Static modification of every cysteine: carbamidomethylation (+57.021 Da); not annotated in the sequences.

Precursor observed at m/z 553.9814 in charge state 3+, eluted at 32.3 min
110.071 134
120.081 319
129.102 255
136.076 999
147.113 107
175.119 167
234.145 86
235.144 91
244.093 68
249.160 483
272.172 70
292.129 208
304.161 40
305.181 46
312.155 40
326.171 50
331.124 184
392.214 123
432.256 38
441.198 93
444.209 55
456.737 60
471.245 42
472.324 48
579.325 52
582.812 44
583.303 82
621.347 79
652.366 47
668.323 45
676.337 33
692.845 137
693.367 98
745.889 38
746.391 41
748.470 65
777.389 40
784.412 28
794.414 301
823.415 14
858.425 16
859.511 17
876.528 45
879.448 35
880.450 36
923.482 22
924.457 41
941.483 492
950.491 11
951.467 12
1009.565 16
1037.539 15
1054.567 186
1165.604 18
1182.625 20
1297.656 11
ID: VRLDHYQYLALLR (0.90)
Mods: none; Chemical formula: C77H122N22O19; Monoisotopic mass: 1658.9257 Da; Mass error: -2.0 ppm; Share of listed intensity explained: 33%; Backbone bonds with an ion: 5 of 12; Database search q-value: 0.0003; Protein's organism: Homo sapiens; Order not shown by the fragments: V1-H5, Y8-L9, A10-L12
Explained peaks: 136.076 imm Y, 120.081 b2-NH3(2+), 175.119 y1, 110.071 imm H, 621.347 b5, 748.470 y6, 456.737 b7(2+), 472.324 y4, 876.528 y7, 784.412 b6, 859.511 y7-NH3

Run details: The origin of the sample is Homo sapiens. The study asks how cells balance plasma membrane budding and late endosome fusion in extracellular vesicle release, following up a CRISPRa screen that identified MARCKSL1 as a regulator of CD63 surface display. These runs are gel bands from TurboID proximity biotinylation pull-downs used to find MARCKSL1 interaction partners in human cells. The digestion used trypsin. Precursors were fragmented using HCD.